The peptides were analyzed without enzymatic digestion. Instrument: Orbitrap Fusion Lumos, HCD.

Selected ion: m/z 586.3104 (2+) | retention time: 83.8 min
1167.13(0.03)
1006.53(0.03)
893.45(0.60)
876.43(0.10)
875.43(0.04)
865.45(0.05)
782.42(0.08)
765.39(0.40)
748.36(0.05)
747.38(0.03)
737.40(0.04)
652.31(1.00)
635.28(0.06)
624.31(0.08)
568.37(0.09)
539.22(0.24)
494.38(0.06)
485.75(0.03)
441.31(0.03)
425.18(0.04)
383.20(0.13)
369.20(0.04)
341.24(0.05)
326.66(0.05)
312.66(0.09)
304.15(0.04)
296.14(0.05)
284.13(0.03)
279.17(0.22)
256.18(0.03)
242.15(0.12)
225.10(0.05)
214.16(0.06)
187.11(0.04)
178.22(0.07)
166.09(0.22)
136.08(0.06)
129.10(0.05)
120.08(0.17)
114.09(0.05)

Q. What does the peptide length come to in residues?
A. It has 10 residues.

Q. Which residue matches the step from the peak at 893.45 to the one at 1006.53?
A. Peak-to-peak difference 113.08; matches leucine or isoleucine (L/I), residue mass 113.08.

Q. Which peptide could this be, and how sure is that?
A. SHAENILQIF [0.99]

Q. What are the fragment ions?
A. imm F 120.08, y1 166.09, internal LQ-CO 214.16, b2 225.10, internal LQ 242.15, y2 279.17, b3 296.14, b6++ 326.66, b7++ 383.20, b4 425.18, b5 539.22, a6 624.31, b6-NH3 635.28, b6 652.31, a7 737.40, b7-H2O 747.38, b7-NH3 748.36, b7 765.39, a8 865.45, b8-H2O 875.43, b8-NH3 876.43, b8 893.45, b9 1006.53

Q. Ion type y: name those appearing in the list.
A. y1 and y2.